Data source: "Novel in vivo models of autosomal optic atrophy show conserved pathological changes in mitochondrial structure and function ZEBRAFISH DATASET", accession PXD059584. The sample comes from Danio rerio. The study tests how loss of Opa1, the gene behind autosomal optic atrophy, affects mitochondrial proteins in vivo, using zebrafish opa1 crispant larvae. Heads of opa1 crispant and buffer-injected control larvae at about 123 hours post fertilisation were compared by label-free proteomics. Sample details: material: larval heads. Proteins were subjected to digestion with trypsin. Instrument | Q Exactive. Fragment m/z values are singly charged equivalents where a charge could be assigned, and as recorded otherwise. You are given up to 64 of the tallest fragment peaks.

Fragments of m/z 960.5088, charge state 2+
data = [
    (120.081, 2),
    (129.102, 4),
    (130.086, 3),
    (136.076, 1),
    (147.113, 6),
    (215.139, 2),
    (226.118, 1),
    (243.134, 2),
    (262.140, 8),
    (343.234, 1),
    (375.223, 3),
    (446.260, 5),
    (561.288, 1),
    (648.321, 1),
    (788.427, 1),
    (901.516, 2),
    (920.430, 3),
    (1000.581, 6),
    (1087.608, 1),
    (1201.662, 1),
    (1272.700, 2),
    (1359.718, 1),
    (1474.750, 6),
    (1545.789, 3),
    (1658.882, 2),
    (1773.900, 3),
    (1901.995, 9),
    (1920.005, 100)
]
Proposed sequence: EIFLRELVSNASDALDK (secure)
Monoisotopic mass: 1919.0000 Da
Bond coverage: 12 of 16
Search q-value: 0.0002
From protein: Heat shock protein HSP 90-beta (hsp90ab1, O57521)
Residues: 36-52
Species: Danio rerio
Labelled peaks: Imm-F at 120.081, y1-H2O at 129.102, y1-NH3 at 130.086, y1 at 147.113, a2 at 215.139, b2 at 243.134, y2 at 262.140, y3 at 375.223, y4 at 446.260, y5 at 561.288, y6 at 648.321, b6 at 788.427, b7 at 901.516, y9 at 920.430, b8 at 1000.581, b9 at 1087.608, b10 at 1201.662, b11 at 1272.700, b12 at 1359.718, b13 at 1474.750, b14 at 1545.789, b15 at 1658.882, b16 at 1773.900, prec at 1920.005